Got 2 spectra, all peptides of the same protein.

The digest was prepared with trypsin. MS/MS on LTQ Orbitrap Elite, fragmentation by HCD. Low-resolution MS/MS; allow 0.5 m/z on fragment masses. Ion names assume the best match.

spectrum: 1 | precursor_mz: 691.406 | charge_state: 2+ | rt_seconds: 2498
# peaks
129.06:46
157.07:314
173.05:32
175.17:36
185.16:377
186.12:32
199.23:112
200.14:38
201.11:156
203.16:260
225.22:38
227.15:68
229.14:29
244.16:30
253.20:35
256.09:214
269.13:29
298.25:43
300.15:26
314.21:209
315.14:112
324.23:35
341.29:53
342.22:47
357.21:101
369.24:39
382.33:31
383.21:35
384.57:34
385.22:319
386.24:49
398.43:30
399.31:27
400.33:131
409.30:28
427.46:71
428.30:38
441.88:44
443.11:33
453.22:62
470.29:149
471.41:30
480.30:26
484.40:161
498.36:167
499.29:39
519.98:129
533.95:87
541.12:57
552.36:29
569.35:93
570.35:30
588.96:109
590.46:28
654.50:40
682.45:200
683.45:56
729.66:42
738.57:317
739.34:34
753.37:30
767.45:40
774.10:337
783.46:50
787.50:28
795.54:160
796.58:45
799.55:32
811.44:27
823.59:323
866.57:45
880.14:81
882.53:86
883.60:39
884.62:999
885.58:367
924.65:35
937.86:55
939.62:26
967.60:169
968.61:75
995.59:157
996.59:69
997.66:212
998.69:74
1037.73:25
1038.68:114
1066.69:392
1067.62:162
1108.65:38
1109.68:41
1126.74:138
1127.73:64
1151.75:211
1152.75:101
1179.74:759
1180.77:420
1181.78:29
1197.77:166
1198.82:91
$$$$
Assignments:
- y2, 203.16
- y7, 787.50
- y8, 884.62
- y9, 997.66
- y10, 1126.74
- y11, 1197.77
- b2, 185.16
- b3, 256.09
- b4, 385.22
- b5, 498.36
- b9, 967.60
- b9++, 484.40
- b10, 1066.69
- b10++, 533.95
- b11, 1179.74
- y3-H2O, 298.25
- y8-H2O, 866.57
- y10-H2O, 1108.65
- y10-NH3, 1109.68
- b5-H2O, 480.30
- a2, 157.07
- a4, 357.21
- a5, 470.29
- a9, 939.62
- a10, 1038.68
- a11, 1151.75
- b4 iso1, 386.24
- b5 iso1, 499.29
- y8 iso1, 885.58
- b9 iso1, 968.61
- y9 iso1, 998.69
- b10 iso1, 1067.62
- y10 iso1, 1127.73
- b11 iso1, 1180.77
- y11 iso1, 1198.82
ID: ALAELPSREVLIA
ID confidence: high

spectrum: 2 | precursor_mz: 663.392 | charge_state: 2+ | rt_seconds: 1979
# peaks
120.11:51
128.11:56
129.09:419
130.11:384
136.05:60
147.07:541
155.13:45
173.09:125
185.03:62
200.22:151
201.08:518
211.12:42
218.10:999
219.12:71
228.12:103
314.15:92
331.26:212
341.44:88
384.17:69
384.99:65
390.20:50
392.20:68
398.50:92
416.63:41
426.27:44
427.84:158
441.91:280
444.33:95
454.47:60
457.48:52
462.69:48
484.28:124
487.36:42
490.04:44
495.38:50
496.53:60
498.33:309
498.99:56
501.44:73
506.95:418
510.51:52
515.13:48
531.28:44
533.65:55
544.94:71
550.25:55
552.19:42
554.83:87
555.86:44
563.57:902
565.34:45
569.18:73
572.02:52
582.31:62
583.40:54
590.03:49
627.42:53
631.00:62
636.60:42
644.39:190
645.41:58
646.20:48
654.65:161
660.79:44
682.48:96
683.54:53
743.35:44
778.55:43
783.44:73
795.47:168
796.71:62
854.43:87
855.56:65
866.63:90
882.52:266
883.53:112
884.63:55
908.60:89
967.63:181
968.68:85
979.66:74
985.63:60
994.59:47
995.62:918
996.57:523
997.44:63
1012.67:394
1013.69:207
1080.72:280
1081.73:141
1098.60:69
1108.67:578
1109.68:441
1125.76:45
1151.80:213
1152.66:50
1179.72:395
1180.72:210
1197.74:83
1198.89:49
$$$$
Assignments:
- y1, 147.07
- y2, 218.10
- y3, 331.26
- y4, 444.33
- y9, 1012.67
- y9++, 506.95
- y10, 1125.76
- y10++, 563.57
- b2, 201.08
- b3, 314.15
- b5, 498.33
- b7, 783.44
- b8, 882.52
- b8++, 441.91
- b9, 995.62
- b10, 1108.67
- b11, 1179.72
- y1-H2O, 129.09
- y2-H2O, 200.22
- y4-H2O, 426.27
- y9-H2O, 994.59
- a2, 173.09
- a9, 967.63
- a10, 1080.72
- parent-H2O++, 654.65
- b8 iso1, 883.53
- b9 iso1, 996.57
- y9 iso1, 1013.69
- b10 iso1, 1109.68
- b11 iso1, 1180.72
ID: AELPSREVLIAK
ID confidence: high

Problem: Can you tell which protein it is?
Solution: Large ribosomal subunit protein uL10 (rplJ, B8I5N0, Ruminiclostridium cellulolyticum).

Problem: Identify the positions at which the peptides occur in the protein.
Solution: ALAELPSREVLIA (126-138), AELPSREVLIAK (128-139).

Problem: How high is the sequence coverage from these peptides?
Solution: Residues covered: 14; residues in the protein: 176; coverage: 8%.